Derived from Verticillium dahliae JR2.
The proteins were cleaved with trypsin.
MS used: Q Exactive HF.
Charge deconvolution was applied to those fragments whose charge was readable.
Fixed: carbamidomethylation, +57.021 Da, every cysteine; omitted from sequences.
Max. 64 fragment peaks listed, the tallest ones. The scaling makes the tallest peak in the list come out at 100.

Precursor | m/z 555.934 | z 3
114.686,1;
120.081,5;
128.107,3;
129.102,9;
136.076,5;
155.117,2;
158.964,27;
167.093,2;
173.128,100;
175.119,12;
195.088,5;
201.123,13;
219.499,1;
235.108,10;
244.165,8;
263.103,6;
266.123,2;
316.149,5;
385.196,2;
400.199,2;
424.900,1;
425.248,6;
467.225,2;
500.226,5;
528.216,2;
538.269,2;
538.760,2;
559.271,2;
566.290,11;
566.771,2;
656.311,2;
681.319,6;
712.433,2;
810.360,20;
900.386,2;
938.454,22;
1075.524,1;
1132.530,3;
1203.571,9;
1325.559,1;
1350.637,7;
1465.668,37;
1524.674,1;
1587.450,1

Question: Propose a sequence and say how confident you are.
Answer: TVDFAGHKEDVYER, 0.99

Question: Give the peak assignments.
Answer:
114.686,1 n/a;
120.081,5 imm F;
128.107,3 n/a;
129.102,9 n/a;
136.076,5 imm Y;
155.117,2 n/a;
158.964,27 n/a;
167.093,2 internal GH-CO;
173.128,100 a2;
175.119,12 y1;
195.088,5 internal GH;
201.123,13 b2;
219.499,1 n/a;
235.108,10 internal DF-CO;
244.165,8 n/a;
263.103,6 internal DF;
266.123,2 internal AGH;
316.149,5 b3;
385.196,2 n/a;
400.199,2 n/a;
424.900,1 n/a;
425.248,6 n/a;
467.225,2 y3;
500.226,5 n/a;
528.216,2 n/a;
538.269,2 n/a;
538.760,2 n/a;
559.271,2 n/a;
566.290,11 y4;
566.771,2 y9++;
656.311,2 n/a;
681.319,6 y5;
712.433,2 n/a;
810.360,20 y6;
900.386,2 n/a;
938.454,22 y7;
1075.524,1 y8;
1132.530,3 y9;
1203.571,9 y10;
1325.559,1 n/a;
1350.637,7 y11;
1465.668,37 y12;
1524.674,1 n/a;
1587.450,1 n/a

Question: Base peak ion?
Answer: The ion a2 gives the peak at m/z 173.128; it corresponds to the first 2 residues (TV), charge 1+, minus CO.

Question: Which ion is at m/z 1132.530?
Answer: m/z 1132.530 is identified as y9, representing the last 9 residues (GHKEDVYER), charge 1+.

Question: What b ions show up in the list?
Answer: b2 and b3.